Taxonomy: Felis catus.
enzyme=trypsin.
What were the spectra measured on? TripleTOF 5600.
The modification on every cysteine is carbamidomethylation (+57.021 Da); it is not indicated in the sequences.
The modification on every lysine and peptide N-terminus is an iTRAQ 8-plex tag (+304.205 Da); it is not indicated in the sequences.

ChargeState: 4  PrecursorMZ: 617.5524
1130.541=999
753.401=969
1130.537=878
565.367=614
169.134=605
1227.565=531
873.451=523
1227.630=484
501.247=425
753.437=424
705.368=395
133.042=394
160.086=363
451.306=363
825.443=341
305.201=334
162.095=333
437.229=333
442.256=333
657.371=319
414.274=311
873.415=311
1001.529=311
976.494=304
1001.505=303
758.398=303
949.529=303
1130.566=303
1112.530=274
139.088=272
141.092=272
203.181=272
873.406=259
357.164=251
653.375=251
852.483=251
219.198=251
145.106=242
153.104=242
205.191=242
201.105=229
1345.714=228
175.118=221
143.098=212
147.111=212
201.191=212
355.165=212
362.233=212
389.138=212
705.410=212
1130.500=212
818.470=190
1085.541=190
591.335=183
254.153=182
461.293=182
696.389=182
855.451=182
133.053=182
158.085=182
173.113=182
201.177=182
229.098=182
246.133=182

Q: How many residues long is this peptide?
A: Number of residues: 16.

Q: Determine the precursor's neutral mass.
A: Mass (neutral) 2466.180 Da, computed as (m/z − 1.00728) × 4.

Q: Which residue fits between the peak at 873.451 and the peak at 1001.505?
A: gap=128.054; residue=glutamine (Q); residue mass=128.059

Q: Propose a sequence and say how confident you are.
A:
1. HSQTDQEPMCPVGMNK [0.99]

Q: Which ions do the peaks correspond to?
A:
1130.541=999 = ?
753.401=969 = ?
1130.537=878 = b7
565.367=614 = y2
169.134=605 = ?
1227.565=531 = ?
873.451=523 = b5
1227.630=484 = ?
501.247=425 = b6^2
753.437=424 = y4
705.368=395 = ?
133.042=394 = imm(C(cam))
160.086=363 = ?
451.306=363 = ?
825.443=341 = ?
305.201=334 = ?
162.095=333 = ?
437.229=333 = b5^2
442.256=333 = ?
657.371=319 = b3
414.274=311 = a1
873.415=311 = ?
1001.529=311 = ?
976.494=304 = ?
1001.505=303 = b6
758.398=303 = b4
949.529=303 = y6
1130.566=303 = ?
1112.530=274 = b7-H2O
139.088=272 = ?
141.092=272 = ?
203.181=272 = ?
873.406=259 = ?
357.164=251 = ?
653.375=251 = ?
852.483=251 = y5
219.198=251 = ?
145.106=242 = ?
153.104=242 = ?
205.191=242 = ?
201.105=229 = ?
1345.714=228 = ?
175.118=221 = ?
143.098=212 = ?
147.111=212 = ?
201.191=212 = ?
355.165=212 = internal-QEP
362.233=212 = ?
389.138=212 = ?
705.410=212 = ?
1130.500=212 = ?
818.470=190 = ?
1085.541=190 = ?
591.335=183 = ?
254.153=182 = internal-PVG
461.293=182 = ?
696.389=182 = y3
855.451=182 = ?
133.053=182 = ?
158.085=182 = ?
173.113=182 = ?
201.177=182 = ?
229.098=182 = ?
246.133=182 = ?

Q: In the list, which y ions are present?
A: y2, y3, y4, y5 and y6.

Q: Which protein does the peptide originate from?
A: Collagen IV NC1 domain-containing protein (COL4A2, A0ABI7WGK8), residues 1495 to 1510.